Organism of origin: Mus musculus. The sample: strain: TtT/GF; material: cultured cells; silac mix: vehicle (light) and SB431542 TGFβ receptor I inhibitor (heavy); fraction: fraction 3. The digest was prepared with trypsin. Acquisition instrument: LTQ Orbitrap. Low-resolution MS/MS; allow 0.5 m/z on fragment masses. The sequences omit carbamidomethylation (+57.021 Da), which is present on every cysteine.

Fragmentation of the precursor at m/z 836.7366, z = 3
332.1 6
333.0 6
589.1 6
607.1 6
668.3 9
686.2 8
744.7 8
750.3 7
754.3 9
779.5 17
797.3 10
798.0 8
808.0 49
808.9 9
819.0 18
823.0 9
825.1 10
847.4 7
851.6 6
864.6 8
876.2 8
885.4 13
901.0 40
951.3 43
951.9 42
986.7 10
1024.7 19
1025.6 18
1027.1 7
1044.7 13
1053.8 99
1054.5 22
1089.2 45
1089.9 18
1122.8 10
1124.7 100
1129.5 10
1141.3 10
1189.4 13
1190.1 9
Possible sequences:
- MEAAGFTVSGADHPICPVMLGDAR[Label:13C(6)] (prob. 99%)
Chemical formula: C100[13C]6H168N30O34S3
Calculated mass: 2507.1703 Da
Precursor mass error: +7.1 ppm
Explained intensity: 65%
Backbone bonds with an ion: 12 of 23
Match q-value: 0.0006
Source protein: 2-amino-3-ketobutyrate coenzyme A ligase, mitochondrial (Gcat, O88986)
Location: 331-354
Protein's organism: Mus musculus
Measured neutral mass: 2507.188 Da
Stretches of unproven order: G5-F6, G10-I15, P17-V18, L20-R24
Annotation: 668.3 (y_6), 864.6 (y_8 +PV), 1024.7 (y_9 +C), 808.0 (y_15^2+), 851.6 (y_16^2+ +S), 901.0 (y_17^2+ +V), 951.9 (y_18^2+ +T), 1053.8 (y_20^2+ +GF), 1089.2 (y_21^2+ +A), 1124.7 (y_22^2+ +A), 750.3 (y_22^3+), 1189.4 (y_23^2+ +E), 332.1 (b_3 +MEA), 823.0 (b_16^2+), 986.7 (b_19^2+ +PVM), 1044.7 (y_20-H2O^2+), 779.5 (y_14^2+ or a_8)